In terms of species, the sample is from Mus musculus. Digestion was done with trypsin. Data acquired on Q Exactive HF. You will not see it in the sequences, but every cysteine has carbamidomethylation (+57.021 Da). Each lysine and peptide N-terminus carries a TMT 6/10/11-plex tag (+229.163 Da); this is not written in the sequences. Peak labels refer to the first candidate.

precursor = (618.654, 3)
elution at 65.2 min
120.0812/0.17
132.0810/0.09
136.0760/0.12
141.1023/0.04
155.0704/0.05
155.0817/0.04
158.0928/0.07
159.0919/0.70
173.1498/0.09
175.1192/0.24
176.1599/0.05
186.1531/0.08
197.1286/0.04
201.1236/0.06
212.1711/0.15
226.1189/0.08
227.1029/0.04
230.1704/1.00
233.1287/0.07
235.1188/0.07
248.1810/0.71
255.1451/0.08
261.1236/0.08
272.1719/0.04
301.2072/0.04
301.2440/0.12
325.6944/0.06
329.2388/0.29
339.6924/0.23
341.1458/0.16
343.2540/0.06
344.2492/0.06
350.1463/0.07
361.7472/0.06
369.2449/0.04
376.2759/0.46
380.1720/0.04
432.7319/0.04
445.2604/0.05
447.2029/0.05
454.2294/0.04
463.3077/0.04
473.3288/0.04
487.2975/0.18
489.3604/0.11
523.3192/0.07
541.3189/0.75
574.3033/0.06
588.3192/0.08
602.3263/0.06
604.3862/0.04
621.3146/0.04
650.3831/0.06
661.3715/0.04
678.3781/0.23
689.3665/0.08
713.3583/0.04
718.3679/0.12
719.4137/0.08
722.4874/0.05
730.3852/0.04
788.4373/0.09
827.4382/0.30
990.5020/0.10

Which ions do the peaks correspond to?
175.12 is y1, 487.30 is y4, 602.33 is y5, 730.39 is y6, 827.44 is y7, 990.50 is y8, 329.24 is b1, 541.32 is b3, 678.38 is b4, 339.69 is b4++, 432.73 is b5++, 158.09 is y1-NH3, 713.36 is y6-NH3, 301.24 is a1, 650.38 is a4, 226.12 is int PQ, 233.13 is int YP-CO, 261.12 is int YP, 341.15 is int PQD, 350.15 is int PDH, 447.20 is int WYP, 454.23 is int PQDL, 136.08 is immonium Y, 159.09 is immonium W, 230.17 is whole tag

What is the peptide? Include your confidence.
VPDHWYPQDLQAR (secure)

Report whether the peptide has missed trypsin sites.
None were missed.